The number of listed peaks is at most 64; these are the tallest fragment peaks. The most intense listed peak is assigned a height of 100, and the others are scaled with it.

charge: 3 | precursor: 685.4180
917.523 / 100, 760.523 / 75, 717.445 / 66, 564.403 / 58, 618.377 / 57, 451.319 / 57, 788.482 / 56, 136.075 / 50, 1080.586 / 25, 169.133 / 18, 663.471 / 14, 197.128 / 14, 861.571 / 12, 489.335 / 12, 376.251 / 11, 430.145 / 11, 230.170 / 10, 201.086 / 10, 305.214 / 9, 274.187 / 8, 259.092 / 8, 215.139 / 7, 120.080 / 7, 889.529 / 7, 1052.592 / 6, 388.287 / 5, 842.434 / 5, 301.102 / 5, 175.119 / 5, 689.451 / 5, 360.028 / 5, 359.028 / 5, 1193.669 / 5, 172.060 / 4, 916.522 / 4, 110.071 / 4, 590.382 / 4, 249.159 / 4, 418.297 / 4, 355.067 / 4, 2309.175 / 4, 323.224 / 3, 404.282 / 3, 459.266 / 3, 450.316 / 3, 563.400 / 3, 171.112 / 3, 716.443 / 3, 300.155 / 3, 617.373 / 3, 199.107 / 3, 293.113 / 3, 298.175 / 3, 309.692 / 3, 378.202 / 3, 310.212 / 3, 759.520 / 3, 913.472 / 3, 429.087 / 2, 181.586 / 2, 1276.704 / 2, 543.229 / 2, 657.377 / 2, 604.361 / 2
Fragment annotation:
| m/z | ion |
|---|---|
| 451.319 | y1 |
| 564.403 | y2 |
| 663.471 | y3 |
| 760.523 | y4 |
| 861.571 | y5 |
| 376.251 | b1 |
| 489.335 | b2 |
| 618.377 | b3 |
| 717.445 | b4 |
| 788.482 | b5 |
| 917.523 | b6 |
| 1080.586 | b7 |
| 1193.669 | b8 |
| 1276.704 | b9-H2O |
| 590.382 | a3 |
| 689.451 | a4 |
| 889.529 | a6 |
| 1052.592 | a7 |
| 169.133 | int. PV-CO |
| 171.112 | int. VA |
| 197.128 | int. PV |
| 199.107 | int. TP |
| 201.086 | int. AE |
| 215.139 | int. LT |
| 293.113 | int. EY |
| 298.175 | int. TPV |
| 300.155 | int. EVA |
| 310.212 | int. PVL |
| 378.202 | int. YLT |
| 136.075 | Y immonium |
| 305.214 | intact tag |
Peptide: [TMTpro]-ALEVAEYLTPVLK[TMTpro]
Certainty: high
Modified residues: a TMTpro tag on the N-terminus and a TMTpro tag on K13; Chemical formula: C84[13C]14H162N16[15N]4O26; Theoretical neutral mass: 2053.2320 Da; Error: +0.1 ppm; Matched intensity: 83%; Bonds covered: 12 of 12; Protein: Ubiquitin-like-conjugating enzyme ATG3 (Atg3, Q9CPX6); Protein positions: 12-24; Species: Mus musculus; Precursor neutral mass: 2053.232 Da

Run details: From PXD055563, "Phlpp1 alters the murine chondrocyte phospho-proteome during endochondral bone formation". The biological source of the sample is Mus musculus. Digested with trypsin. The measurements were made on Orbitrap Fusion Lumos.